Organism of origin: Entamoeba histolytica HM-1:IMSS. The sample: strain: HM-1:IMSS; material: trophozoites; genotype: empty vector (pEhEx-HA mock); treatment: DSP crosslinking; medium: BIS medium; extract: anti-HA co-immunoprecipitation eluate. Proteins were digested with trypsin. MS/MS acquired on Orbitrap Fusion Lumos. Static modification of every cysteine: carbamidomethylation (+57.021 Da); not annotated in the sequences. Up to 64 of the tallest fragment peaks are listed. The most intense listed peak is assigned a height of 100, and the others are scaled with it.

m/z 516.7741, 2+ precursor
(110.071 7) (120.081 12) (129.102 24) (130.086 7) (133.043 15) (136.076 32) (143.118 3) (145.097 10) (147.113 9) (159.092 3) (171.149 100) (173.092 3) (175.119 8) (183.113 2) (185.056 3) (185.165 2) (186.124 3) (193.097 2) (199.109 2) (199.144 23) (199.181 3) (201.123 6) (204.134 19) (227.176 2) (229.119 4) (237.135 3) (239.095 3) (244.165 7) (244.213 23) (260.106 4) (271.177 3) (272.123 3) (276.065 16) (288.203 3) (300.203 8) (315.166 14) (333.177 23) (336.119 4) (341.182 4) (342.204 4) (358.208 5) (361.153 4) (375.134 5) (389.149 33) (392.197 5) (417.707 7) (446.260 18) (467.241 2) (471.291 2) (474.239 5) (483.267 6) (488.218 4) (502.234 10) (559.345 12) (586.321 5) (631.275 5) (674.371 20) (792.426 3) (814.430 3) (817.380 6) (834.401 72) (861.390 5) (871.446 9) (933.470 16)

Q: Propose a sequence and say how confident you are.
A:
  VVCDLIEGK | 0.99

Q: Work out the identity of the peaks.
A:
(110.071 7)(?) (120.081 12)(?) (129.102 24)(y1-H2O) (130.086 7)(y1-NH3) (133.043 15)(imm. C(cam)) (136.076 32)(?) (143.118 3)(?) (145.097 10)(?) (147.113 9)(y1) (159.092 3)(?) (171.149 100)(a2) (173.092 3)(?) (175.119 8)(?) (183.113 2)(?) (185.056 3)(?) (185.165 2)(?) (186.124 3)(y2-H2O) (193.097 2)(?) (199.109 2)(?) (199.144 23)(b2) (199.181 3)(internal LI-CO) (201.123 6)(internal DL-CO) (204.134 19)(y2) (227.176 2)(internal LI) (229.119 4)(internal DL) (237.135 3)(?) (239.095 3)(?) (244.165 7)(?) (244.213 23)(?) (260.106 4)(internal VC) (271.177 3)(?) (272.123 3)(?) (276.065 16)(internal CD) (288.203 3)(?) (300.203 8)(?) (315.166 14)(y3-H2O) (333.177 23)(y3) (336.119 4)(?) (341.182 4)(?) (342.204 4)(internal DLI) (358.208 5)(?) (361.153 4)(?) (375.134 5)(internal VCD) (389.149 33)(internal CDL) (392.197 5)(?) (417.707 7)(y7++) (446.260 18)(y4) (467.241 2)(y8++) (471.291 2)(?) (474.239 5)(?) (483.267 6)(?) (488.218 4)(internal VCDL) (502.234 10)(internal CDLI) (559.345 12)(y5) (586.321 5)(?) (631.275 5)(?) (674.371 20)(y6) (792.426 3)(?) (814.430 3)(?) (817.380 6)(y7-NH3) (834.401 72)(y7) (861.390 5)(?) (871.446 9)(?) (933.470 16)(y8)

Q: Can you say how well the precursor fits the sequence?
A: Error +1.5 ppm vs. calculated m/z 516.7733.

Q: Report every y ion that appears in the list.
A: y1, y2, y3, y4, y5, y6, y7 and y8.